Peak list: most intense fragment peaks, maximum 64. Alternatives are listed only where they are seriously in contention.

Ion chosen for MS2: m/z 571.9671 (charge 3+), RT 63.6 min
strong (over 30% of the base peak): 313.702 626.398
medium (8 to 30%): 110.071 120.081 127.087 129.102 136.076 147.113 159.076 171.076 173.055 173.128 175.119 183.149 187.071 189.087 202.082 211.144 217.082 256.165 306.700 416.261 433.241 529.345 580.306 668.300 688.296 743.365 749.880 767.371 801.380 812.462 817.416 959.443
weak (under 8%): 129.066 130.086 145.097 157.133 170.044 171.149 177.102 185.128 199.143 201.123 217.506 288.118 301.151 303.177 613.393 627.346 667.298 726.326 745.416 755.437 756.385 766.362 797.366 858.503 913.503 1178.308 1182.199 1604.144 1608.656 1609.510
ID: KPMTDDLTGEPLIQR - 99%
Modifications: none | Calculated mass: 1712.8767 Da | Precursor mass error: +1.6 ppm | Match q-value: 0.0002 | Source protein: Adenylate kinase (ADK1, A0A0F7SFP0) | Location: 193-207 | Measured neutral mass: 1712.879 Da | Order taken from the database: K1-D6
Assigned peaks: 626.398 -> y5 | 313.702 -> y5++ | 175.119 -> y1 | 688.296 -> b6 | 416.261 -> y3 | 812.462 -> y7 | 801.380 -> b7 | 529.345 -> y4 | 959.443 -> b9 | 303.177 -> y2 | 913.503 -> y8 | 755.437 -> y6 | 288.118 -> internal TGE

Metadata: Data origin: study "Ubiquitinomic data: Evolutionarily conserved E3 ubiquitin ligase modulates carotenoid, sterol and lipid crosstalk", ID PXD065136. The sample was sourced from Phaffia rhodozyma. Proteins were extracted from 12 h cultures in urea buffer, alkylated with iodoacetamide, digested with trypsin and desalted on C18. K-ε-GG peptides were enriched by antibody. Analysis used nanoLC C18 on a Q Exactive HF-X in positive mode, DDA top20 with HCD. Recorded for this sample: strain: CBS 6938; genotype: wild type; material: cells; time: 12 h culture; extract: K-ε-GG ubiquitin remnant peptide enrichment. The proteins had been digested by trypsin. Precursors were fragmented using HCD; instrument: Q Exactive HF-X.